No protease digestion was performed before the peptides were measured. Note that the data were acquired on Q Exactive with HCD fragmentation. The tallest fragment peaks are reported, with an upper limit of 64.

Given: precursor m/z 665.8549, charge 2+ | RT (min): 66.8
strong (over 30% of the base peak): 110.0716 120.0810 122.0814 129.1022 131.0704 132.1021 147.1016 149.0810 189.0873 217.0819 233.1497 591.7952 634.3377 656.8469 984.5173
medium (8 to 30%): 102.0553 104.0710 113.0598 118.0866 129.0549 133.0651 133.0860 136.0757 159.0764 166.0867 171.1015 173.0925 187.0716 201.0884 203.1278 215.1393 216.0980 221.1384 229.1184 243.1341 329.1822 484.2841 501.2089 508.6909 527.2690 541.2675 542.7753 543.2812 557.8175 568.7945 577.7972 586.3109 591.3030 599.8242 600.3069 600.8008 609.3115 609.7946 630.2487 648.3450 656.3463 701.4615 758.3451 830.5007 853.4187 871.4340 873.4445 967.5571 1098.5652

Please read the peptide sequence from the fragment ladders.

A precursor at m/z 665.8549 with charge 2+ means a neutral mass of 1329.695 Da.

From the C-terminus, the y series, with water plus one proton (19.018) as its origin:
y1 132.1021: +113.0843 = L/I
y2 233.1497: +101.0476 = T
y? 701.4615: +468.3118 = residues not identified by this step
y? 830.5007: +129.0392 = E
y? 967.5571: +137.0564 = H
Mass difference, last y ion to MH+: 363.15 = residues not identified by this step

b series from the N-terminal end, starting value H+ (1.007):
b2 217.0819: +216.0746 = a gap that may be C + L/I, or D + T, or E + S (this step gives no order)
b4 501.2089: +284.1270 = a gap that may be F + H (this step gives no order)
b5 630.2487: +129.0398 = E
b6 758.3451: +128.0964 = K
b7 871.4340: +113.0889 = L/I
b8 984.5173: +113.0833 = L/I
b9 1098.5652: +114.0479 = N
From the last b ion to the whole peptide (MH+, less water): 214.13 = a gap that may be L/I + T (this step gives no order)

The complement of y 967.5571 lies 147.07 from b 217.0819: F

Combined: {216.0746}FHEKLLNTL. These steps give only the mass of each gap. Mass does not tell L from I, so L stands for either.

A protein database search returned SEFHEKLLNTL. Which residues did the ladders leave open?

216.0746: SE, 216.075 by calculation
Its calculated mass is 1329.693 Da, and the precursor gives 1329.695.

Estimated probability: 0.99
Peak assignments: 102.06 (imm. E), 110.07 (imm. H), 120.08 (imm. F), 132.10 (y1), 189.09 (a2), 215.14 (y2-H2O), 216.10 (int. NT), 217.08 (b2), 233.15 (y2), 329.18 (y3-H2O), 484.28 (y8 2+), 501.21 (b4), 541.27 (b9-NH3 2+), 557.82 (y9 2+), 591.30 (b10-H2O 2+), 591.80 (b10-NH3 2+), 600.31 (b10 2+), 630.25 (b5), 656.85 (prec-H2O 2+), 701.46 (y6), 758.35 (b6), 830.50 (y7), 853.42 (b7-H2O), 871.43 (b7), 967.56 (y8), 984.52 (b8), 1098.57 (b9)